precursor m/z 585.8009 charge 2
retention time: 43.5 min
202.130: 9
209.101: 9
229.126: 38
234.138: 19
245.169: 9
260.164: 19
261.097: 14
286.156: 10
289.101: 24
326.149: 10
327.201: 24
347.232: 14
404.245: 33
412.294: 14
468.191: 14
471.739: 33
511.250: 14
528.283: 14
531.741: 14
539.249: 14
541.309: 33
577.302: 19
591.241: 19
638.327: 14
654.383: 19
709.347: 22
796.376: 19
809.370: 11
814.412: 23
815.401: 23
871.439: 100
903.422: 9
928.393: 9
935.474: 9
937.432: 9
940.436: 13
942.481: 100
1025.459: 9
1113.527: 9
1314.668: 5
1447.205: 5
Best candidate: DLAGC[Carbamidomethyl]IHGLSK
Assignment confidence: 0.99
Chemical formula: C49H83N15O16S; Precursor mass error: +0.8 ppm; Intensity explained: 46%; Order not shown by the fragments: S10-K11
Peak labels: 347.23 -> y3, 404.25 -> y4, 541.31 -> y5, 654.38 -> y6, 814.41 -> y7, 871.44 -> y8, 942.48 -> y9, 471.74 -> y9(2+), 528.28 -> y10(2+), 937.43 -> b9

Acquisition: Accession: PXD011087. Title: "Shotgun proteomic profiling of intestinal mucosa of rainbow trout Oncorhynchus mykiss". Sample from Oncorhynchus mykiss. Sample details: material: posterior intestinal mucosa; treatment: mock exposure (sterile tryptic soya broth); time: 3 days post exposure; extract: FASP tryptic digest. Protein digestion was performed with trypsin. Analysis was carried out on TripleTOF 5600.